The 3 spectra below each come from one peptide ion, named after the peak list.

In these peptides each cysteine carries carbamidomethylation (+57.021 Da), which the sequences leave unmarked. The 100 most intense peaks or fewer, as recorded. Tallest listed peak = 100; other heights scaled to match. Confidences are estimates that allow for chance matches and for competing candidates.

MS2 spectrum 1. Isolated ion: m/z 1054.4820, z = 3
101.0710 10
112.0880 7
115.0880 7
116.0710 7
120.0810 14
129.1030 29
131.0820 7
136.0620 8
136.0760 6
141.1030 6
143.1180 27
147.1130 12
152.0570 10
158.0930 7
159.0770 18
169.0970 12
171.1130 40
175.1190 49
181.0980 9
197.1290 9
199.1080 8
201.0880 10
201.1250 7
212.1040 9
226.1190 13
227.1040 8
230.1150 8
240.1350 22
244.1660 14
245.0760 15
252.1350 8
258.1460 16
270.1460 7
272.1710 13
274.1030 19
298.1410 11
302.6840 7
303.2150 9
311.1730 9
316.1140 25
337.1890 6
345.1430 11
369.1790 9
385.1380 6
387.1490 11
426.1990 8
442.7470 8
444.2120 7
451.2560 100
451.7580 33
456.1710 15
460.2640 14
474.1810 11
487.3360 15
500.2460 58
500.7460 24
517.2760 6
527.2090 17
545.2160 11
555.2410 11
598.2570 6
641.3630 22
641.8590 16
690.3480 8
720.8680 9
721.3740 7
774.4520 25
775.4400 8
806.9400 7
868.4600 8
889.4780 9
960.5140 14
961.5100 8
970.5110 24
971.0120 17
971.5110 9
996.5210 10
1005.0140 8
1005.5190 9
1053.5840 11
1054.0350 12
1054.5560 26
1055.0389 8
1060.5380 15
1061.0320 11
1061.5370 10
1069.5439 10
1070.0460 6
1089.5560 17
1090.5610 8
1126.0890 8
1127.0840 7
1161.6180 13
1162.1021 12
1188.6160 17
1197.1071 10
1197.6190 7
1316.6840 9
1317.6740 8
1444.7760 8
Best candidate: VASADEAALES[Phospho]PTES[Phospho]VKQVEADSAEAIKR
Confidence in the match: 90%
Alternative assignments: VASADEAALES[Phospho]PT[Phospho]ESVKQVEADSAEAIKR (5%)
Monoisotopic mass: 3160.4214 Da
Precursor mass error: +0.9 ppm
Matched intensity: 36%
Cleavages seen: 13 of 28
Protein's organism: Neurospora crassa
Observed mass: 3160.424 Da
Residues the ladder does not order: V1-A2, A4-D5, E6-V16, S23-E25, A26-I27
Annotation (first sequence): 175.1190 (y1) | 303.2150 (y2) | 487.3360 (y4) | 774.4520 (y7) | 889.4780 (y8) | 960.5140 (y9) | 1089.5560 (y10) | 1188.6160 (y11) | 1316.6840 (y12) | 1444.7760 (y13) | 171.1130 (b2) | 258.1460 (b3) | 444.2120 (b5) | 158.0930 (y1-NH3) | 806.9400 (y15-H3PO4^2) | 970.5110 (y18-H3PO4^2) | 240.1350 (b3-H2O) | 311.1730 (b4-H2O) | 426.1990 (b5-H2O) | 555.2410 (b6-H2O) | 143.1180 (a2) | 212.1040 (ASA-H2O internal) | 230.1150 (ASA internal) | 274.1030 (SAD internal) | 316.1140 (ADE internal) | 345.1430 (ASAD internal) | 387.1490 (ADEA internal) | 101.0710 (imm Q) | 112.0880 (imm R-NH3) | 961.5100 (y9 iso1) | 971.0120 (y18-H3PO4^2 iso1) | 971.5110 (y18-H3PO4^2 iso2) | 1090.5610 (y10 iso1)

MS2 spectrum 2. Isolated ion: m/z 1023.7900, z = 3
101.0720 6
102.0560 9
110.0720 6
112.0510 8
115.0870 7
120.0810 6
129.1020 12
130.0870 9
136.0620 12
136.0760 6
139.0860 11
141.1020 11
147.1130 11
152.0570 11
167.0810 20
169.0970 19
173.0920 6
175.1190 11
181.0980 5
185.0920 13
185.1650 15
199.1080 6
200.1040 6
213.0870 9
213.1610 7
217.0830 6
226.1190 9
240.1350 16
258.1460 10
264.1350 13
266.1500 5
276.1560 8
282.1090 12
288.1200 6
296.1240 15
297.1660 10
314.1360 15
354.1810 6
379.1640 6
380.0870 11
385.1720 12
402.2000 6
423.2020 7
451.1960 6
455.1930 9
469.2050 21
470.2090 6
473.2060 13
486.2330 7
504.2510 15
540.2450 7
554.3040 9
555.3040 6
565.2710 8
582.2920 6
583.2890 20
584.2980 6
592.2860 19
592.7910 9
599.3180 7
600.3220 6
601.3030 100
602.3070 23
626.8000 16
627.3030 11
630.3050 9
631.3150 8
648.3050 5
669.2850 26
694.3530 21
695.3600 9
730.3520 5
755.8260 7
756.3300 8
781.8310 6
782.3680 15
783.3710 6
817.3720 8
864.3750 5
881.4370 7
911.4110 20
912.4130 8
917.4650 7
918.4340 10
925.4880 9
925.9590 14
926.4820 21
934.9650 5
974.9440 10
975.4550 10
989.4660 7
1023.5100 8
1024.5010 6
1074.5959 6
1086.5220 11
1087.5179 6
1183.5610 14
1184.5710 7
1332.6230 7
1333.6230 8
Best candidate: VIPAAGGDAEIEPSEAPDS[Phospho]PPATSEPPMEK
Confidence in the match: 98%
Monoisotopic mass: 3068.3573 Da
Precursor mass error: -3.0 ppm
Matched intensity: 47%
Cleavages seen: 13 of 29
Protein's organism: Neurospora crassa
Observed mass: 3068.348 Da
Residues the ladder does not order: V1-I2, P3-E10, I11-A16, P17-S19, P27-M28
Annotation: 147.1130 (y1) | 276.1560 (y2) | 504.2510 (y4) | 601.3030 (y5) | 730.3520 (y6) | 817.3720 (y7) | 918.4340 (y8) | 989.4660 (y9) | 1086.5220 (y10) | 1183.5610 (y11) | 592.2860 (y11^2) | 781.8310 (y14^2) | 213.1610 (b2) | 881.4370 (b10) | 129.1020 (y1-H2O) | 130.0870 (y1-NH3) | 258.1460 (y2-H2O) | 486.2330 (y4-H2O) | 583.2890 (y5-H2O) | 451.1960 (y8-NH3^2) | 626.8000 (y12-H3PO4^2) | 185.1650 (a2) | 200.1040 (AAG internal) | 240.1350 (PAA internal) | 266.1500 (PPA internal) | 288.1200 (SEA internal) | 296.1240 (EPS-H2O internal) | 314.1360 (EPS internal) | 354.1810 (PAAGG internal) | 380.0870 (PDS[Phospho] internal) | 385.1720 (PSEA internal) | 469.2050 (PAAGGD internal) | 102.0560 (imm E) | 470.2090 (PAAGGD internal iso1) | 584.2980 (y5-H2O iso1) | 592.7910 (y11^2 iso1) | 602.3070 (y5 iso1) | 627.3030 (y12-H3PO4^2 iso1) | 1087.5179 (y10 iso1) | 1184.5710 (y11 iso1)

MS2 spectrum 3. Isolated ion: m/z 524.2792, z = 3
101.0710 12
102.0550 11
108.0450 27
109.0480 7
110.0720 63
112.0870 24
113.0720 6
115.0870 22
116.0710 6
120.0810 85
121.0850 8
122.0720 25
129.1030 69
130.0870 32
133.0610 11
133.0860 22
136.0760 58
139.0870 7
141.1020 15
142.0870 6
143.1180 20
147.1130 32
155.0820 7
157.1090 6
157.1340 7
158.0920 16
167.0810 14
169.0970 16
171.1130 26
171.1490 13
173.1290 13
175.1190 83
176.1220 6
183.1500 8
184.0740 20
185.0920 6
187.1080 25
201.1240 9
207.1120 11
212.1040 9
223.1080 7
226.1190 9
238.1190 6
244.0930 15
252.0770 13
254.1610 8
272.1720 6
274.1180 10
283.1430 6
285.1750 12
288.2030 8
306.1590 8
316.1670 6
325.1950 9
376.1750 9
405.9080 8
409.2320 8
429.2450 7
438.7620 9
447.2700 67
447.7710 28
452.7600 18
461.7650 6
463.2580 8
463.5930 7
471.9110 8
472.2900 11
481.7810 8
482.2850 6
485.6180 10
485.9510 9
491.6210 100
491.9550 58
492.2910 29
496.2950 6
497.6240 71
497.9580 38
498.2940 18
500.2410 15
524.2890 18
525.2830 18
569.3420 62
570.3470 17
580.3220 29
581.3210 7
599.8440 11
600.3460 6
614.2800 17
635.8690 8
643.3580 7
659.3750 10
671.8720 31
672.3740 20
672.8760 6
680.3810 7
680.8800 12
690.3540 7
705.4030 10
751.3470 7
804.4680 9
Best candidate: LGSPRS[Phospho]PARPPSLR
Confidence in the match: 98%
Monoisotopic mass: 1569.8141 Da
Precursor mass error: +1.1 ppm
Matched intensity: 36%
Cleavages seen: 6 of 13
Protein's organism: Neurospora crassa
Observed mass: 1569.816 Da
Residues the ladder does not order: L1-G2, S3-S6, P7-R9, P11-S12
Annotation: 175.1190 (y1) | 288.2030 (y2) | 472.2900 (y4) | 569.3420 (y5) | 285.1750 (y5^2) | 447.2700 (y8^2) | 171.1130 (b2) | 157.1090 (y1-H2O) | 158.0920 (y1-NH3) | 438.7620 (y8-NH3^2) | 481.7810 (y9-H3PO4^2) | 680.3810 (y13-H3PO4^2) | 580.3220 (b6-H3PO4) | 452.7600 (b9-H3PO4^2) | 690.3540 (b13-NH3^2) | 143.1180 (a2) | 491.6210 (precursor-H3PO4^3) | 112.0870 (imm R-NH3) | 176.1220 (y1 iso1) | 447.7710 (y8^2 iso1) | 482.2850 (y9-H3PO4^2 iso1) | 491.9550 (precursor-H3PO4^3 iso1) | 492.2910 (precursor-H3PO4^3 iso2) | 570.3470 (y5 iso1) | 581.3210 (b6-H3PO4 iso1)

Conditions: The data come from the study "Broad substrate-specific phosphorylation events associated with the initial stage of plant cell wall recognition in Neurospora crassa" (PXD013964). Source organism: Neurospora crassa. The proteins had been digested by trypsin. Instrument of acquisition: Q Exactive.